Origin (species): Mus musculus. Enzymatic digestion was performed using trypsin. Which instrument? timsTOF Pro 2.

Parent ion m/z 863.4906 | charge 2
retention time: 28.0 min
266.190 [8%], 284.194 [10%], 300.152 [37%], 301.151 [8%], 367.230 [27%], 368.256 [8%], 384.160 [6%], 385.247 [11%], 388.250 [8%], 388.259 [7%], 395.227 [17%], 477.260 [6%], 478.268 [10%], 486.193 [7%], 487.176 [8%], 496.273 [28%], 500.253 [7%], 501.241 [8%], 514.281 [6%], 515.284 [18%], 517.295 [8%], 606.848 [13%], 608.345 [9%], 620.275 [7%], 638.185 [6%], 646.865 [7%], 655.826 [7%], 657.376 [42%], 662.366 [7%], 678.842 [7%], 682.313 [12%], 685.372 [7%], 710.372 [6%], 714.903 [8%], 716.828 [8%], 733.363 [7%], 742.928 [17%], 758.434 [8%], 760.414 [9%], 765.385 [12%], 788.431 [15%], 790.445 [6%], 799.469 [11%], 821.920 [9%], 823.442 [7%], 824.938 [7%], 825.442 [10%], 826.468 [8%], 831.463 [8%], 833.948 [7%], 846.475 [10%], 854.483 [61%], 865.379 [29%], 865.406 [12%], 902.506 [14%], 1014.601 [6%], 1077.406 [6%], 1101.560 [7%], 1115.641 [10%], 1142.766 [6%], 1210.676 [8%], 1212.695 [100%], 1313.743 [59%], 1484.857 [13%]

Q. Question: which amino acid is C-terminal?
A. Lysine, written K.

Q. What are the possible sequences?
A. ELGITPTIIRDEQLK (prob. 0.99)

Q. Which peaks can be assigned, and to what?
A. y10 = 1212.695, prec-H2O++ = 854.483, y11 = 1313.743, y11++ = 657.376, b3 = 300.152, b5-H2O = 496.273, b4-H2O = 395.227, y6 = 788.431, y10++ = 606.848, int(LGIT) = 385.247, y9 = 1115.641, y4 = 517.295, y3 = 388.259, b5 = 514.281, b14++ = 790.445, y8 = 1014.601

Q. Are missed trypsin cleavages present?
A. 1 found, after R10.

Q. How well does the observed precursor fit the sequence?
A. The deviation from the calculated m/z of 863.4909 is -0.3 ppm.